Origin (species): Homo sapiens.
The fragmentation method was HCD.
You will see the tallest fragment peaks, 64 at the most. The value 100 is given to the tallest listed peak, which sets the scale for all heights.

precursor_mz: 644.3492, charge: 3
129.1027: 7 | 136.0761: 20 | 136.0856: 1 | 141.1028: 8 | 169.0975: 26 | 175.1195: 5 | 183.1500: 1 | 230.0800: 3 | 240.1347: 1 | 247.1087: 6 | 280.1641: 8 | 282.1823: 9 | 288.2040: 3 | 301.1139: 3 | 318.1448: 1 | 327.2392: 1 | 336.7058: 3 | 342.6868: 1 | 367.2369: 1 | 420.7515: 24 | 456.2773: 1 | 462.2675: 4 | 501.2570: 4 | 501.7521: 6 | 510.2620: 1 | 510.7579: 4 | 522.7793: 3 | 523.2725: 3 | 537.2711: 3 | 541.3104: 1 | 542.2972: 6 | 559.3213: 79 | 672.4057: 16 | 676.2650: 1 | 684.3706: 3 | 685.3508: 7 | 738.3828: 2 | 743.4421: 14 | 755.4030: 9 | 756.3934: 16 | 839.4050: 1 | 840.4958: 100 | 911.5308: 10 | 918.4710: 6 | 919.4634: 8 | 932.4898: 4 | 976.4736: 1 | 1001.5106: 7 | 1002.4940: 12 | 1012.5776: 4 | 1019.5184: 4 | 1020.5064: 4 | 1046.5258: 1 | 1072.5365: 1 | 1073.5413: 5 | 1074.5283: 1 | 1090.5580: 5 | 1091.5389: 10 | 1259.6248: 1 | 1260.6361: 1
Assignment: KVVQN[Deamidated]DAYTAPALPSSIR
Confidence in the match: 60%
Not ruled out: KVVQ[Deamidated]NDAYTAPALPSSIR 30%; KVVQNDAYTAPALPSSIR picked at isotope +1 10%
Protein's organism: Homo sapiens
Fragment annotation (best match):
175.1195: y1
288.2040: y2
462.2675: y4
559.3213: y5
280.1641: y5(2+)
672.4057: y6
336.7058: y6(2+)
743.4421: y7
840.4958: y8
420.7515: y8(2+)
911.5308: y9
1012.5776: y10
327.2392: b3
685.3508: b6
756.3934: b7
919.4634: b8
1020.5064: b9
510.7579: b9(2+)
1091.5389: b10
1259.6248: b12
541.3104: y5-18
542.2972: y5-17
738.3828: b7-18
1002.4940: b9-18
501.7521: b9-18(2+)
537.2711: b10-18(2+)
141.1028: AP-28 internal
169.0975: AP internal
240.1347: APA internal
282.1823: PAL internal
136.0761: immonium Y
1260.6361: b12 M+1